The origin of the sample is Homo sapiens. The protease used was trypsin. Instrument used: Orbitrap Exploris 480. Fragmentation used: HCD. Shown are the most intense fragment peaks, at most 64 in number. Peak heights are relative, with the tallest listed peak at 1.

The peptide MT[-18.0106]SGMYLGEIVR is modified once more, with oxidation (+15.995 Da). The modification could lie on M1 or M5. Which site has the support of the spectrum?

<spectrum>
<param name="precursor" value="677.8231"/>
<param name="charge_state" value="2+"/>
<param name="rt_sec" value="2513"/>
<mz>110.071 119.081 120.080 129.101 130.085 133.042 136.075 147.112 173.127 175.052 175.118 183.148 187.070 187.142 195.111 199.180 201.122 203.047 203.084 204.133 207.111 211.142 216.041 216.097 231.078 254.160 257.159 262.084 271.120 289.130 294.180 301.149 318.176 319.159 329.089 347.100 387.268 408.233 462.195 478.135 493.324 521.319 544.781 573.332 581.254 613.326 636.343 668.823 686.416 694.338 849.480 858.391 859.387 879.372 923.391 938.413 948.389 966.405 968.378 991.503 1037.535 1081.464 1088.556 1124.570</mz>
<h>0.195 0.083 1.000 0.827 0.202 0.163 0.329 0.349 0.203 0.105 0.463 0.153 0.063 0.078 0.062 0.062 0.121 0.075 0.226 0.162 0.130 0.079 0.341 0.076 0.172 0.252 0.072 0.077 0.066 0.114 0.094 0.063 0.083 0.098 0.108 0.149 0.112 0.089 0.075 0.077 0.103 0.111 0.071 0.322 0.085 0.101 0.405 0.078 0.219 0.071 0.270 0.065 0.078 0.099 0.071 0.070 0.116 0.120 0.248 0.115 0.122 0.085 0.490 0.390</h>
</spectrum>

Position of the modification: M1. Written out: M[+15.9949]T[-18.0106]SGMYLGEIVR. Looking at b2 at 231.078, y9 at 1037.535 and y10 at 1124.570, the match is with M1, not with M5.

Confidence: highly likely, 90%
Labelled peaks: 175.118: y1; 387.268: y3; 573.332: y5; 686.416: y6; 849.480: y7; 1037.535: y9; 1124.570: y10; 231.078: b2; 968.378: b9; 1081.464: b10; 257.159: y2-NH3; 203.084: a2; 668.823: p-H2O^2; 136.075: immonium Y